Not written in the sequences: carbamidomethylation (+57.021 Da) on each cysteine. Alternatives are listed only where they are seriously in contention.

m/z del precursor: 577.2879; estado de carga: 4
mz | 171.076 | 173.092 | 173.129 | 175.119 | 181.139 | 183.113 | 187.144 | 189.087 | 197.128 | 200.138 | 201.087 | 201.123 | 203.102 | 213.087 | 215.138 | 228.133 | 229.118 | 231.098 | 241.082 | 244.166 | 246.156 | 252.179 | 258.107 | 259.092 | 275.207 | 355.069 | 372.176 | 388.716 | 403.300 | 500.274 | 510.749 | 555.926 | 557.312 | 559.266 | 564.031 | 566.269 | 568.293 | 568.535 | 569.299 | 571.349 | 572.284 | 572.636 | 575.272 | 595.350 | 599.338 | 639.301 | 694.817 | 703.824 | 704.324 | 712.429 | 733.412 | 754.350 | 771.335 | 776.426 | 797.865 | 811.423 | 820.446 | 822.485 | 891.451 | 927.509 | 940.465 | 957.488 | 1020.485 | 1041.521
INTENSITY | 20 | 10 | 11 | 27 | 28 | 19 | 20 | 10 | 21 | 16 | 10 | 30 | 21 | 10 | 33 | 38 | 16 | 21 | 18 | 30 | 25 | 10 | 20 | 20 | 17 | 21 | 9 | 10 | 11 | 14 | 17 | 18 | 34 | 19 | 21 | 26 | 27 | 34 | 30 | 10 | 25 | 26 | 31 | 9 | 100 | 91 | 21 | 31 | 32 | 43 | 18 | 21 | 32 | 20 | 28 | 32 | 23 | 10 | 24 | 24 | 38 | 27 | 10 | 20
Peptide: KLEEVLSTEGAEEN(deam)GNSDKKK
Certainty: 0.99
Lower-ranked matches: none found
Monoisotopic mass: 2305.1285 Da; Bonds covered: 12 of 20; Taxon: Homo sapiens; Observed mass: 2305.122 Da; Order not shown by the fragments: K1-E4, G10-A11, G15-D18
Peak annotations:
258.107 → internal EGA
275.207 → y2
372.176 → internal LEE
388.716 → y7²⁺
403.300 → y3
500.274 → b4
510.749 → y9²⁺
566.269 → y10-H2O²⁺
575.272 → y10²⁺
599.338 → b5
639.301 → y12²⁺
694.817 → y13-H2O²⁺
703.824 → y13²⁺
704.324 → y13²⁺ 13C
712.429 → b6
754.350 → y14²⁺
776.426 → y7
797.865 → y15²⁺
891.451 → y8
1020.485 → y9

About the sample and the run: The sample material stems from Homo sapiens. Sample details: method: SILAC-SPROX, Q Exactive; silac mixed cell lines: MCF-7 and MDA-MB-231. Proteolysis was carried out with trypsin. Which fragmentation method? HCD.